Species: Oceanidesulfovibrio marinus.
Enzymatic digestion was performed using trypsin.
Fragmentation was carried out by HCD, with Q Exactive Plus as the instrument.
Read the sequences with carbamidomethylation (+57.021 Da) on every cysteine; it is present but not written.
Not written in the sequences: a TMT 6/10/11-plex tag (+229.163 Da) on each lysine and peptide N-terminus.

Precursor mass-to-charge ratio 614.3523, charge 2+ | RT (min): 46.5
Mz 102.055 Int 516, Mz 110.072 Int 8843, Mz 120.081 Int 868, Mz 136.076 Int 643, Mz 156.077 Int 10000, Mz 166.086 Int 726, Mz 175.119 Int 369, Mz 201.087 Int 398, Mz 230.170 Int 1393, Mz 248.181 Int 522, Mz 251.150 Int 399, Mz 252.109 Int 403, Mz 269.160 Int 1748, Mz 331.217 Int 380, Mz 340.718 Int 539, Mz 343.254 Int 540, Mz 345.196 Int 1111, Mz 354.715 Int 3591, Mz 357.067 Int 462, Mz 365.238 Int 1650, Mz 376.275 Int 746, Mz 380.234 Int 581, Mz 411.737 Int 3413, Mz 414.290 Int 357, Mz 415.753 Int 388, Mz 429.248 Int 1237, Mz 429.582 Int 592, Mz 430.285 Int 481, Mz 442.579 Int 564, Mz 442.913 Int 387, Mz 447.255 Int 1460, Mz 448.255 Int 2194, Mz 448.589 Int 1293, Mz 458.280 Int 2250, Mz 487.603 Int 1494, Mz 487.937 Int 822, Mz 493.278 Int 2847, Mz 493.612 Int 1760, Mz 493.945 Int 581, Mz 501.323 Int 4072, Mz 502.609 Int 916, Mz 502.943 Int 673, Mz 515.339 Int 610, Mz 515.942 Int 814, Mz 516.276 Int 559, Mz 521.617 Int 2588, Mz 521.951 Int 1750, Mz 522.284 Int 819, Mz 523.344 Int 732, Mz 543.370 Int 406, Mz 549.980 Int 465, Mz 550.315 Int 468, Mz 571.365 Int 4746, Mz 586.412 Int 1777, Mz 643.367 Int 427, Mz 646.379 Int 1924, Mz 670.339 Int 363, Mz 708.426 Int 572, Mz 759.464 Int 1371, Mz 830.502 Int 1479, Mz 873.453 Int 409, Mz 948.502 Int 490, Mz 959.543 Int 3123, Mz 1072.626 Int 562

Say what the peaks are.
156.08 is y1, 269.16 is y2, 343.25 is b1, 414.29 is b2, 515.34 is b3, 646.38 is b4, 759.46 is b5, 830.50 is b6, 959.54 is b7, 1072.63 is b8, 251.15 is y2-H2O, 102.06 is imm E, 110.07 is imm H, 230.17 is whole tag

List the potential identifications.
1. LATMIAEIH: 0.99

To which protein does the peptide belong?
Lactate utilization protein (DQK91_10510, A0A6P1ZIQ6), residues 135 to 143.

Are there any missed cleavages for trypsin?
Missed sites: 0.

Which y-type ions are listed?
y1 and y2.

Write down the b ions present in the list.
b1, b2, b3, b4, b5, b6, b7 and b8.